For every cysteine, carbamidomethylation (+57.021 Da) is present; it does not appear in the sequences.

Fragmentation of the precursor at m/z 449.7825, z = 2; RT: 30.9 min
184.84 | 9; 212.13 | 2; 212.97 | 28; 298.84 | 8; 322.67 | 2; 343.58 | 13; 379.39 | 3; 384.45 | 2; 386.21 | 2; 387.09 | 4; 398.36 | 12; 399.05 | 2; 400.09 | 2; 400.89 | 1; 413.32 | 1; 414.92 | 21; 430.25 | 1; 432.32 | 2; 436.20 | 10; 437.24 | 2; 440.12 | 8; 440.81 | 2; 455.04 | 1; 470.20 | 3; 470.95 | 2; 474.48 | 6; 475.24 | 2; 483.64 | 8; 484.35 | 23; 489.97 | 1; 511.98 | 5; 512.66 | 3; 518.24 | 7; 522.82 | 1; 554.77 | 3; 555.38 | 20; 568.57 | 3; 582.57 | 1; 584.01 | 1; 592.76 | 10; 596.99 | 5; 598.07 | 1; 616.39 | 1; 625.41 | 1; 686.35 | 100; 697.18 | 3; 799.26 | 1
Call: VLMAPVLR
ID confidence: firm
PTMs: none
Formula: C41H75N11O9S
Calculated mass: 897.5470 Da
Precursor mass error: +3.8 ppm
Explained intensity: 62%
Bonds covered: 4 of 7
Protein: Uncharacterized protein (AIM24 family) (C8U37_11827, A0A2T5IEH8)
Location: 246-253
Residues whose order the peaks leave open: V1-L2, V6-R8
Peak identities: y3 = 387.09; y4 = 484.35; y5 = 555.38; y6 = 686.35; y6(2+) = 343.58; b2 = 212.97; b4 = 414.92; a2 = 184.84

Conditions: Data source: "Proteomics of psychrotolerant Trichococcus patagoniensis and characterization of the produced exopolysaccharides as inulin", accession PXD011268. Sample species: Trichococcus patagoniensis. Enzyme: trypsin. Instrument: LTQ Orbitrap, CID. Low-resolution MS/MS; allow 0.5 m/z on fragment masses.